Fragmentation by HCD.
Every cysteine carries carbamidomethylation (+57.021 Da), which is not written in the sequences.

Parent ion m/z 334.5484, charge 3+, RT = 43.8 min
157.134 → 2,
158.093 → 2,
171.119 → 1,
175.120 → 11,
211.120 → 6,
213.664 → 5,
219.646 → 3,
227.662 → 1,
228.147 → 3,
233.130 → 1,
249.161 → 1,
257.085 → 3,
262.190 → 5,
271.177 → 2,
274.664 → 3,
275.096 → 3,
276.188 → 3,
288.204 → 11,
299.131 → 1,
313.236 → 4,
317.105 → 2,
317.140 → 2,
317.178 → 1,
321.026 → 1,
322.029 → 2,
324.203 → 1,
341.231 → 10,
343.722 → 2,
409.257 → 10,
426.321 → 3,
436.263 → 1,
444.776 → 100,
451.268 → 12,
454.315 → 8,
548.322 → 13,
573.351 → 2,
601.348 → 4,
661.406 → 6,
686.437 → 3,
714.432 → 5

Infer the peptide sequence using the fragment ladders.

A precursor at m/z 334.5484 with charge 3+ means a neutral mass of 1000.623 Da.

y ions in order from the C-terminus, measured from water plus a proton (19.018):
y1 175.120: +156.102 = R
y2 288.204: +113.084 = L/I
y3 451.268: +163.064 = Y
y4 548.322: +97.054 = P
y5 661.406: +113.084 = L/I
From the last y ion to the whole peptide (MH+): 340.22 = a gap, not read here

b series, read from the N-terminus, starting from a proton (1.007):
b? 341.231: +340.224 = a gap, not read here
b? 454.315: +113.084 = L/I
b? 714.432: +260.117 = possibly L/I + M(+15.99), or P + Y (order not shown)
From the last b ion to the whole peptide (MH+ - H2O): 269.19 = possibly L/I + R (order not shown)

Sequence with mass gaps: [gap 340.224]LPYLR. I and L are not distinguished.

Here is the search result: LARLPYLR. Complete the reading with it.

Gap 340.224 -> LAR (340.222)
Total: 1000.618 Da calculated, 1000.623 Da from the precursor.

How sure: secure
Peak identities: 444.776 is y7^2 | 548.322 is y4 | 451.268 is y3 | 175.120 is y1 | 288.204 is y2 | 341.231 is b3 | 409.257 is y6^2 | 454.315 is b4 | 661.406 is y5 | 714.432 is b6 | 313.236 is a3 | 686.437 is a6 | 276.188 is b5^2 | 426.321 is a4 | 274.664 is y4^2 | 228.147 is internal AR | 158.093 is y1-NH3 | 271.177 is y2-NH3 | 157.134 is a2 | 436.263 is y7-NH3^2 | 171.119 is b3^2 | 324.203 is b3-NH3 | 227.662 is b4^2